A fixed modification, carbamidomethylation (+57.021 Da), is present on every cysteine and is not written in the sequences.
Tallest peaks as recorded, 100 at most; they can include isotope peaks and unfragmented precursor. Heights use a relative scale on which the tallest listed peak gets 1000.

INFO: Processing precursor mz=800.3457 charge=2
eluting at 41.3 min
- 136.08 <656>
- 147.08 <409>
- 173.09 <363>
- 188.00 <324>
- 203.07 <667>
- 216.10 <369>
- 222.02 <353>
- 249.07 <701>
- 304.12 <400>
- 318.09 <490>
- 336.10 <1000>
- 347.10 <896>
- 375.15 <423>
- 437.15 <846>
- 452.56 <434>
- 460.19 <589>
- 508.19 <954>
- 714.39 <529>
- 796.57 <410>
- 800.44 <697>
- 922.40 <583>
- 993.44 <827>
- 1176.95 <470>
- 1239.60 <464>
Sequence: ACDLLDAYAVATSDD, 99%
Precursor error: -0.1 ppm
Protein match: Malyl-CoA lyase (mcl1, A0A0D8FWP4)
Protein's organism: Ferrimicrobium acidiphilum
Marked peaks: 249.07 = y2 +DD | 336.10 = y3 +S | 437.15 = y4 +T | 508.19 = y5 +A | 347.10 = b3 +ACD | 460.19 = b4 +L | 922.40 = b8 | 993.44 = b9 +A | 318.09 = y3-H2O | 173.09 = internal-AT | 203.07 = internal-SD | 375.15 = internal-ATSD | 136.08 = immonium Y

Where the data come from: The sample was taken from Ferrimicrobium acidiphilum DSM 19497. Sample conditions: strain: DSM 19497; material: cells. Proteins were cut into peptides with trypsin. Spectra from Orbitrap Fusion, fragmentation method HCD.